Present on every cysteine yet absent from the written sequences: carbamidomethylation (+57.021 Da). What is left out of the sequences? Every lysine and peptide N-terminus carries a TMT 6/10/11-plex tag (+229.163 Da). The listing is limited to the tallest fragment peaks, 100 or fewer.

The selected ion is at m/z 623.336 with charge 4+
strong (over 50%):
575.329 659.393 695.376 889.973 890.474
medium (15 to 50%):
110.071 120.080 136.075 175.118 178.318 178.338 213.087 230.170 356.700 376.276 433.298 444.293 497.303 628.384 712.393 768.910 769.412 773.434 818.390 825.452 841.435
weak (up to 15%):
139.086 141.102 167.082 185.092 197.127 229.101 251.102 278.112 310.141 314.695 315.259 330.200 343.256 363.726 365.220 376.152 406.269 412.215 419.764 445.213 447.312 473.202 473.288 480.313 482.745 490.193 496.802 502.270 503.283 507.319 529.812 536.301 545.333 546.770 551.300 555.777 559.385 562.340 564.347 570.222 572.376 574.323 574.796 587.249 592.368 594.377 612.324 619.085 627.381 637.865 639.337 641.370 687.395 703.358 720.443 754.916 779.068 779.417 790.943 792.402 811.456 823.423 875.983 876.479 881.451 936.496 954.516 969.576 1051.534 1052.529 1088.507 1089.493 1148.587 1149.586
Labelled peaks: imm. H 110.07, imm. F 120.08, y1 175.12, whole tag 230.17, a1 315.26, b1 343.26, y6++ 356.70, y7-H2O++ 412.22, y4 444.29, b2 503.28, y9++ 551.30, b3 574.32, y5 575.33, parent-NH3++++ 619.09, b7++ 637.87, b12+++ 639.34, b8++ 695.38, b4 703.36, y6 712.39, b9++ 768.91, b9++ 13C 769.41, b5 818.39, y7-H2O 823.42, b10++ 825.45, y7 841.44, b11-NH3++ 881.45, b11++ 889.97, b11++ 13C 890.47, y8 954.52
Proposed peptide: LCAEDVKDFLEHMAVVR
Probability correct: 99%
Mods: only the fixed ones | Molecular formula: C104[13C]8H182N26[15N]2O31S2 | Calculated mass: 2489.3176 Da | Bonds covered: 13 of 16 | Protein: DNA-directed RNA polymerase III subunit RPC5 (POLR3E, Q9NVU0) | Position in protein: 377-393 | Measured neutral mass: 2489.315 Da

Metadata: This one is from Homo sapiens. Recorded for this sample: material: cultured cells. Proteins were cut into peptides with trypsin. These are HCD spectra acquired on Orbitrap Fusion Lumos.